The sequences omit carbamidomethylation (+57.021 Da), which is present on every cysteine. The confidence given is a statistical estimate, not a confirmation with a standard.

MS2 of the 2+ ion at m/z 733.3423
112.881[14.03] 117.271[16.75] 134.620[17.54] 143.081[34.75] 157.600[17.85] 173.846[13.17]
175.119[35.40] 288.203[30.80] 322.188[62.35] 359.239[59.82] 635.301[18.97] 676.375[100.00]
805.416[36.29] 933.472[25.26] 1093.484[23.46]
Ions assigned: y1 +R at 175.119; y2 +F at 322.188; y5 +PKE at 676.375; y6 +E at 805.416; y7 +Q at 933.472; b2 +AA at 143.081
Match: AAETCQEPKEFR
Confidence in the match: 99%
Modifications: only the fixed ones
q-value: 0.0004
Protein: NADH dehydrogenase [ubiquinone] 1 alpha subcomplex assembly factor 4 (NDUFAF4, Q9P032)
Protein's organism: Homo sapiens

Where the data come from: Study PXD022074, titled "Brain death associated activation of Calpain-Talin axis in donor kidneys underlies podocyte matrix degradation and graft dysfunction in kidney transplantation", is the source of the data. The biological material was derived from Homo sapiens. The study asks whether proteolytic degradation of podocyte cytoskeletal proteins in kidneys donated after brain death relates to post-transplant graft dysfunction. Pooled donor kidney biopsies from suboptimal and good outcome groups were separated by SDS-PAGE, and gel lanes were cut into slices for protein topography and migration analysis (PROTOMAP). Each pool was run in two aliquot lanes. Conditions of this sample: run type: fraction series; material: kidney cortex biopsy, pooled; fraction: gel slice 20. The protease here was trypsin. Mass spectrometer used: Q Exactive HF.